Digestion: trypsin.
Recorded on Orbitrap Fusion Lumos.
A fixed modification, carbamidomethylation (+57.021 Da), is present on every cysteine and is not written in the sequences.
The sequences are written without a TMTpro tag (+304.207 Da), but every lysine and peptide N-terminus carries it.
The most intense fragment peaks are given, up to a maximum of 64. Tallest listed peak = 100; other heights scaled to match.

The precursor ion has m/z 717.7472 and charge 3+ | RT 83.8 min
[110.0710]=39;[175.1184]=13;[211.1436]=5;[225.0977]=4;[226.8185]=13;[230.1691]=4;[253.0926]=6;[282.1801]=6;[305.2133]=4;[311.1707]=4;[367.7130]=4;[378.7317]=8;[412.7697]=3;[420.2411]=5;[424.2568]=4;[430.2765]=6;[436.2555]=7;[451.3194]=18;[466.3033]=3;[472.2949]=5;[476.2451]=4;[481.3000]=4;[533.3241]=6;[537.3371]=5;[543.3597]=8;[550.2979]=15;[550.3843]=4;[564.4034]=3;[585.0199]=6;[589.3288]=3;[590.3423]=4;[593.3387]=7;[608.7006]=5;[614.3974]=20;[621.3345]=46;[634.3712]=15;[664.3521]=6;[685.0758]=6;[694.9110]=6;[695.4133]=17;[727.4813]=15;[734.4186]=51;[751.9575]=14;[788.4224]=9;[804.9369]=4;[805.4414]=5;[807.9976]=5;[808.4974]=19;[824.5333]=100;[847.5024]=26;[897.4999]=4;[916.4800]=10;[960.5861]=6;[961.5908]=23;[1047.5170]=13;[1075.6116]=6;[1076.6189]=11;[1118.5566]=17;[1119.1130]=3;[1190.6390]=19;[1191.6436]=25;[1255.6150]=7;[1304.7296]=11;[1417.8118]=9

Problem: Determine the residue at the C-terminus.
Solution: Arginine, written R.

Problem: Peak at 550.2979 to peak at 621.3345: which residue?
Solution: The spacing comes out at 71.0366. That corresponds to alanine (A), residue mass 71.0371.

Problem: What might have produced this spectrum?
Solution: MNAIIIDDHPLAIAAIR, 99%

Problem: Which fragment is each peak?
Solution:
immonium H: 110.0710
y1: 175.1184
int(PL): 211.1436
int(DH-CO): 225.0977
int(DH): 253.0926
int(PLA): 282.1801
cleaved tag: 305.2133
y8^2: 412.7697
y4: 430.2765
b1: 436.2555
int(PLAIA): 466.3033
y9^2: 481.3000
int(PLAIAA): 537.3371
y5: 543.3597
b2: 550.2979
a3: 593.3387
y6: 614.3974
b3: 621.3345
b9^2: 664.3521
y7: 727.4813
b4: 734.4186
b12^2: 804.9369
b12^2 M+1: 805.4414
y8: 824.5333
b5: 847.5024
b6: 960.5861
y9: 961.5908
b7: 1075.6116
y10: 1076.6189
b8: 1190.6390
y11: 1191.6436
y12: 1304.7296
y13: 1417.8118

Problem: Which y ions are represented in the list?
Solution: y1, y4, y5, y6, y7, y8, y9, y10, y11, y12 and y13.

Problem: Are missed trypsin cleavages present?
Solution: Missed sites: 0.

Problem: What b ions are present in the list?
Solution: b1, b2, b3, b4, b5, b6, b7, b8, b9 and b12.

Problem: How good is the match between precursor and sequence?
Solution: The m/z calculates to 717.7475, so the error is -0.4 ppm.